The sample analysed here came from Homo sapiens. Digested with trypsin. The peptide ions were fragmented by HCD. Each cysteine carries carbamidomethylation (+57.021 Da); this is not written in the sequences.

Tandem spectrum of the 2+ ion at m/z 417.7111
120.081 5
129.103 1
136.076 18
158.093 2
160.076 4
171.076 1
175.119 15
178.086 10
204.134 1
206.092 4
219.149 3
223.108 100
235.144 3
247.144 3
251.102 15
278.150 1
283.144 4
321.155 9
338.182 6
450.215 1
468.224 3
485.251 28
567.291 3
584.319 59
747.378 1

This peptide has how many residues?
It contains 6 residues.

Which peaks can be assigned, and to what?
y1: 175.119
y2: 338.182
y3: 485.251
y4: 584.319
y5: 747.378
b2: 251.102
y1-NH3: 158.093
y2-NH3: 321.155
y3-NH3: 468.224
y4-NH3: 567.291
a2: 223.108
int(VF-CO): 219.149
int(VF): 247.144
imm. F: 120.081
imm. Y: 136.076

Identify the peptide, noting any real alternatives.
SYVFYR
Probability: 99%

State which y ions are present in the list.
y1, y2, y3, y4 and y5.

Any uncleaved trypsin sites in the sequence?
No, none.

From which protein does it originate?
Bcl-2 homologous antagonist/killer (BAK1, Q16611), residues 37 to 42.

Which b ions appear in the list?
b2.